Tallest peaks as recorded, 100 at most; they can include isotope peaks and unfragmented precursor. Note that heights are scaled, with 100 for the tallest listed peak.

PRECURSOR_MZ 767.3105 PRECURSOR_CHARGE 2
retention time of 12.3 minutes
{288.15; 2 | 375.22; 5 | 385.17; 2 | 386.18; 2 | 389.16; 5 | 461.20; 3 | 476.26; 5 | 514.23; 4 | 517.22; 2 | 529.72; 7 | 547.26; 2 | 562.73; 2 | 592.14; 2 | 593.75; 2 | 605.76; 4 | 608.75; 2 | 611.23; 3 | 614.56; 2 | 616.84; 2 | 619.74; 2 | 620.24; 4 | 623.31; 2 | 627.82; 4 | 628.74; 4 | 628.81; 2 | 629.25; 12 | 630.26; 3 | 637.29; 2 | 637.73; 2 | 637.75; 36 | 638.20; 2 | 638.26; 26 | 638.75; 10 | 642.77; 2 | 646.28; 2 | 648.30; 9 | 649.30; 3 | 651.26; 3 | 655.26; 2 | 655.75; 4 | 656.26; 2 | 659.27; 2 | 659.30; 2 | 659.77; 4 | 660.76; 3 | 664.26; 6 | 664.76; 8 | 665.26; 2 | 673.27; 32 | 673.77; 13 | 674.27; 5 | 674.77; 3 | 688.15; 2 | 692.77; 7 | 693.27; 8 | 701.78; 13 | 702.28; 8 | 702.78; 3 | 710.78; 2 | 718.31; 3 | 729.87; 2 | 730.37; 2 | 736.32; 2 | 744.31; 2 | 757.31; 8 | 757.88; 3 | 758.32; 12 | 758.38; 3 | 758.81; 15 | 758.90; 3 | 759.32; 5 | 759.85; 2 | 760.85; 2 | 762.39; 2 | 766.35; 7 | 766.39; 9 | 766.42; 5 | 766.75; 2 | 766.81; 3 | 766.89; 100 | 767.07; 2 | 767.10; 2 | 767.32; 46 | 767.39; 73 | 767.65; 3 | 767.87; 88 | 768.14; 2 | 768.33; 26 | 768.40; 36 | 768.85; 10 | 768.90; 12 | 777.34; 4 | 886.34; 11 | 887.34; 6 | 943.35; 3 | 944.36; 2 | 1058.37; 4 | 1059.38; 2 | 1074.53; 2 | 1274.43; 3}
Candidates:
- TM(ox)HQDQEGDTDAGL [95%]
PTMs: oxidation on M2; Calculated mass: 1532.6049 Da; Precursor error: +1.0 ppm; Explained intensity: 21%; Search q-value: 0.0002; Organism: Homo sapiens; Measured neutral mass: 1532.606 Da
Marked peaks: b(11)^2 (637.75) | b(12)^2 (673.27) | b(13)^2 (701.78) | b(5) (629.25) | p-18^2 (758.32) | b(7) (886.34) | y(7) (648.30) | b(6) (757.31) | b(9)^2 (529.72) | y(5) (476.26) | y(4) (375.22) | b(9) (1058.37) | b(4) (514.23) | y(8) (777.34) | b(8) (943.35) | b(11) (1274.43) | y(7) 13C (649.30) | b(5)-18 (611.23) | b(3) (386.18) | b(8) 13C (944.36) | b(9) 13C (1059.38)

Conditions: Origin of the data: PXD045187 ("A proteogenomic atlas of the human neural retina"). Sampled organism(s): Homo sapiens. Recorded for this sample: material: neural retina; clinical group: healthy (no visual impairment). Proteins were cut into peptides with chymotrypsin. Instrument | timsTOF Pro 2. Fragment tolerance: 0.5 m/z.